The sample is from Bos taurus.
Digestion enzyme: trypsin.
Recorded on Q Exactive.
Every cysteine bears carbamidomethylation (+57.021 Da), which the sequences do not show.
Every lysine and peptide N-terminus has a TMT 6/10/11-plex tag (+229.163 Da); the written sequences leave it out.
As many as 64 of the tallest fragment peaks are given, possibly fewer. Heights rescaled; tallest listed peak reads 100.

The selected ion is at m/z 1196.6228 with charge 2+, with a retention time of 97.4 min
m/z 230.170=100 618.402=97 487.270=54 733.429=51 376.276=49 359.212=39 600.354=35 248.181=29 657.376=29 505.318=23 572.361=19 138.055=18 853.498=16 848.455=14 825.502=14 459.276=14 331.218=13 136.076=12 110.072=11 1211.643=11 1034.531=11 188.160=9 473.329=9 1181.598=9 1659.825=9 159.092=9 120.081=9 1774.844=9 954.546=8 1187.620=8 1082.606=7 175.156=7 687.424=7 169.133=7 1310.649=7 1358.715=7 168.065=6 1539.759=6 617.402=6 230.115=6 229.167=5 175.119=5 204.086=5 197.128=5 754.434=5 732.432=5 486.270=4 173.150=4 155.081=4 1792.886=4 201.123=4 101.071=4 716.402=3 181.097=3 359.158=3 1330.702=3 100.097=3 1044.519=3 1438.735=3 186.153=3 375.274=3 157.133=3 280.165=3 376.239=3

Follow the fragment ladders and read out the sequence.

With a charge of 2+, the precursor at m/z 1196.6228 amounts to 2391.231 Da as a neutral molecule.

y series read C-terminus first; origin at water plus a proton (19.018):
y1 376.276: +357.258 = K(+229.16)
y2 505.318: +129.042 = E
y3 618.402: +113.084 = L/I
y4 733.429: +115.027 = maybe D
y5 848.455: +115.026 = D
y6 1034.531: +186.076 = W
y7 1181.598: +147.067 = F
y8 1310.649: +129.051 = E
y10 1539.759: +229.110 = a gap that fits Q + T (order open)
y ion 1792.886: +253.127 = an unresolved gap
Between the last y ion and the whole peptide (MH+): 599.35 = an unresolved gap

The b ions, taken from the N-terminus, build up from a proton (1.007):
b1 359.212: +358.205 = E with the terminal +229.16
b2 487.270: +128.058 = Q
b3 600.354: +113.084 = L/I
b4 657.376: +57.022 = G
b5 754.434: +97.058 = P
b6 853.498: +99.064 = V
b7 954.546: +101.048 = T
b8 1082.606: +128.060 = Q
b9 1211.643: +129.037 = E
b10 1358.715: +147.072 = F
b12 1659.825: +301.110 = a gap that fits D + W (order open)
b13 1774.844: +115.019 = maybe D
Remaining mass between the last b ion and MH+ - H2O: 599.38 = an unresolved gap

These singly charged ions give only part of the sequence: EQLGPVTQEFWD<115.019>LEK. Each L may be isoleucine.

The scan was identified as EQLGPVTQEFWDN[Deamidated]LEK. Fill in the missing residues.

The gap of 115.019 is N[Deamidated], calculated 115.027.
Whole peptide: calculated 2391.236 Da, measured 2391.231.

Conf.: firm
Fragment ions: tag ion = 230.17, y3+ = 618.40, b2+ = 487.27, y4+ = 733.43, y1+ = 376.28, b1+ = 359.21, b3+ = 600.35, b4+ = 657.38, y2+ = 505.32, a3+ = 572.36, b6+ = 853.50, y5+ = 848.46, a6+ = 825.50, a2+ = 459.28, a1+ = 331.22, b9+ = 1211.64, y6+ = 1034.53, y7+ = 1181.60, b12+ = 1659.83, Imm-W = 159.09, Imm-F = 120.08, b13+ = 1774.84, b7+ = 954.55, precursor-H2O++ = 1187.62, b8+ = 1082.61, int PV-CO = 169.13, y8+ = 1310.65, b10+ = 1358.72, y10+ = 1539.76, int TQ = 230.12, int PV = 197.13, b5+ = 754.43, int GP = 155.08, y13+ = 1792.89, int VT = 201.12, Imm-Q = 101.07, y4-NH3+ = 716.40, int TQE = 359.16